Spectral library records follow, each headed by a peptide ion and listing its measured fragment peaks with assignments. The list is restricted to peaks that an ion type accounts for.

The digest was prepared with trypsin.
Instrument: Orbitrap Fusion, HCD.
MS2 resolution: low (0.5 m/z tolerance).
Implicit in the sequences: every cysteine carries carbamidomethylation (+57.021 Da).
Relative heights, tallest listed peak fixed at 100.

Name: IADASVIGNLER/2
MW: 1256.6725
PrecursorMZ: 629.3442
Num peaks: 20
157.10 30 a2 or y1-18
175.06 12 y1
185.22 37 b2
300.24 35 b3
444.40 12 y8(2+)
539.31 24 b6-18
588.35 61 y5
589.36 22 y5 iso1
701.42 100 y6
702.47 28 y6 iso1
782.44 12 y7-18
800.55 40 y7
887.43 71 y8
888.38 27 y8 iso1
958.53 30 y9
959.61 13 y9 iso1
1073.52 76 y10
1074.44 20 y10 iso1
1144.62 34 y11
1145.61 10 y11 iso1
P(correct): 99%

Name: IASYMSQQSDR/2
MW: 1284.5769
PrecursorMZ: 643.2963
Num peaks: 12
157.01 62 a2 or y1-18
185.14 75 b2
377.26 33 y3
551.70 47 y9(2+)
634.45 69 p-18(2+)
720.32 95 y6
721.34 28 y6 iso1
851.46 100 y7
1014.48 33 y8
1101.53 92 y9
1102.49 48 y9 iso1
1172.52 52 y10
P(correct): 98%